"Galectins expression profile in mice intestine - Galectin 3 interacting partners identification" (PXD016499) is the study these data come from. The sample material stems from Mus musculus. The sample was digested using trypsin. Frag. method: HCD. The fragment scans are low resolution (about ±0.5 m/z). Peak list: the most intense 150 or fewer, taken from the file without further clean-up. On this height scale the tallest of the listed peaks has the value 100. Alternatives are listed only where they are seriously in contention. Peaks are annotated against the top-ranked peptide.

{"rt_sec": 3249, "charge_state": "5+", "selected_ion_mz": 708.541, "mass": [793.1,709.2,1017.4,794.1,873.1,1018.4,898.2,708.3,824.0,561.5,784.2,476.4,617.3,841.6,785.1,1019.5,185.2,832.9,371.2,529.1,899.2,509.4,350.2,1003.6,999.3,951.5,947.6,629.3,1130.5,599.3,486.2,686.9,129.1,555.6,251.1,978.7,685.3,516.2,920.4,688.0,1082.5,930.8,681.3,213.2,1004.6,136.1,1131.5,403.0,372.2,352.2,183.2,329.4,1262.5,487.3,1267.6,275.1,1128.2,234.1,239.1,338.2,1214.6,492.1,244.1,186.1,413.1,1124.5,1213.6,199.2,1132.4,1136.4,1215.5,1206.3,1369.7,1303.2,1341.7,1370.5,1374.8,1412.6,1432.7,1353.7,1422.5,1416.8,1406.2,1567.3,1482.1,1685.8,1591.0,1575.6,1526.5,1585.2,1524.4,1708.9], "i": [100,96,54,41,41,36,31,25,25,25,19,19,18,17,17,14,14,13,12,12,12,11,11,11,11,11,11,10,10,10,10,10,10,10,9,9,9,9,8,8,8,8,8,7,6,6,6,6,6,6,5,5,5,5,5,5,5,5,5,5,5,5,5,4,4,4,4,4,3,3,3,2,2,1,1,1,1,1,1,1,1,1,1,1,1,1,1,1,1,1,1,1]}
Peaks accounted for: y2 +SK 234.1; y3 +H 371.2; y4 +D 486.2; y5 +M 617.3; y8 +TAM 920.4; y9 +P 1017.4; y9²⁺ 509.4; y10 +L 1130.5; y11 +H 1267.6; y15²⁺ 873.1; b2 +IV 213.2; b3 +H 350.2; b6²⁺ +HTS 338.2; b8 +FE 951.5; b8²⁺ 476.4; b9 +M 1082.5; b10 +M 1213.6; b13²⁺ +KEN 793.1; b15²⁺ +PL 898.2; b16²⁺ +V 947.6; y1-H2O 129.1; y9-H2O 999.3; a2 185.2; y5-H2O or b15³⁺ 599.3; b14²⁺ or b21³⁺ 841.6; imm. Y 136.1; y9 isotope 1018.4; y10 isotope 1131.5
Peptide candidates:
1) IVHHTSFEMMKENPLVNYTHLPTAMMDHSK (0.99)
Modifications: none
Formula: C155H240N42O45S4
Matched intensity: 49%
Backbone bonds with an ion: 17 of 29
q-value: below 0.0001
Taxon: Mus musculus